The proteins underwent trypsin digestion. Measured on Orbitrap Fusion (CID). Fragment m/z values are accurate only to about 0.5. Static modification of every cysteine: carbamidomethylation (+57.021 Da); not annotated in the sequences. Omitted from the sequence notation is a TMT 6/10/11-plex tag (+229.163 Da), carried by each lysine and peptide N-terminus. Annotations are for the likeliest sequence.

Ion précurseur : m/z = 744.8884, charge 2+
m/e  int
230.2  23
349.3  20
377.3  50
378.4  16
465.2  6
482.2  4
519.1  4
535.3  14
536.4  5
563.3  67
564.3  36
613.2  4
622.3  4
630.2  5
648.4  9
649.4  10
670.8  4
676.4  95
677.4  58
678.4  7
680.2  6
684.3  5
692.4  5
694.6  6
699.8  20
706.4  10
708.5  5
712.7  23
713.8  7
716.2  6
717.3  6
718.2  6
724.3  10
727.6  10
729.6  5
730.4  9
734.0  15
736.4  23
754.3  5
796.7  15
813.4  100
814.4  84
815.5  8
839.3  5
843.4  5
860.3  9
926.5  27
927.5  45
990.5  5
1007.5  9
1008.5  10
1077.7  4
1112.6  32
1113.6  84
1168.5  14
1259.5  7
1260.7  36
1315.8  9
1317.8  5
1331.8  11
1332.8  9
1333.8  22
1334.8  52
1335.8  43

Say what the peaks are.
- 482.2: y3
- 716.2: y5
- 813.4: y6
- 926.5: y7
- 1112.6: y8
- 377.3: b1
- 563.3: b2
- 676.4: b3
- 1007.5: b6
- 465.2: y3-17
- 990.5: b6-17
- 349.3: a1
- 535.3: a2
- 648.4: a3
- 378.4: b1+i

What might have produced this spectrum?
FWLPSFCFR
How sure: 99%

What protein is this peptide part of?
Decapping nuclease (PAPYR_6546, A0ABQ8UGG1), residues 295 to 303.

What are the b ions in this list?
b1, b2, b3 and b6.

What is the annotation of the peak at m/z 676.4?
mz=676.4; ion=b3; description=the first 3 residues (FWL), charge 1+

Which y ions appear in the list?
y3, y5, y6, y7 and y8.